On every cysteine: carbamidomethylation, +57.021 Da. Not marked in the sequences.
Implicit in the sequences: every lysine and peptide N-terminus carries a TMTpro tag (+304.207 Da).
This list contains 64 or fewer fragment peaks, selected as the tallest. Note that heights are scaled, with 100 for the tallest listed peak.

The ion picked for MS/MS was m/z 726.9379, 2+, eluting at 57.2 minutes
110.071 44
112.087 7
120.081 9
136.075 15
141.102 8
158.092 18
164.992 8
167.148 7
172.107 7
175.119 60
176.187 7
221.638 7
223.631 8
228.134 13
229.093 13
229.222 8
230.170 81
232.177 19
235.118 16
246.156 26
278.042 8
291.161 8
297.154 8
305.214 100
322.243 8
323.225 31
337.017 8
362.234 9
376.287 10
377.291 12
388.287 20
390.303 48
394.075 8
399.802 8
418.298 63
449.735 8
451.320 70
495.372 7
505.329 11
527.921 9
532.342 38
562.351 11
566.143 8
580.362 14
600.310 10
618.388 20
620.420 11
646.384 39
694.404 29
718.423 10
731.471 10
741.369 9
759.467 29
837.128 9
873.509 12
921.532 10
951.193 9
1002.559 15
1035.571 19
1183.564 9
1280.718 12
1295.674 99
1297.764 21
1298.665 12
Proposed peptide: INNLNEK
Estimated confidence: probable, 90%
Could also be: LNNLNEK (outside chance, 5%)
Matched intensity: 41%
Precursor neutral mass: 1451.861 Da
Order not fixed by the main ion series: none
Annotation under the best match:
- tag ion, 305.214
- a1, 390.303
- b1, 418.298
- y1, 451.320
- b2, 532.342
- y2-H2O, 562.351
- y2, 580.362
- a3, 618.388
- b3, 646.384
- y3, 694.404
- prec-NH3(2+), 718.423
- a4, 731.471
- b4, 759.467
- b5, 873.509
- y5, 921.532
- b6, 1002.559
- y6, 1035.571

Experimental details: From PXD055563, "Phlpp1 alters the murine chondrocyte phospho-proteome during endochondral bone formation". The sample was sourced from Mus musculus. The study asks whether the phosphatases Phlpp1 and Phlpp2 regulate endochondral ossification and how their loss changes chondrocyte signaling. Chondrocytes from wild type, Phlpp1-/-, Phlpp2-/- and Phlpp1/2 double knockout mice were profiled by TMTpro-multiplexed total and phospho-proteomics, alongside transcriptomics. Recorded for this sample: material: chondrocytes; extract: total protein (unenriched); fraction: 08. Cleaved with trypsin. The mass spectrometer used for acquisition was Orbitrap Fusion Lumos.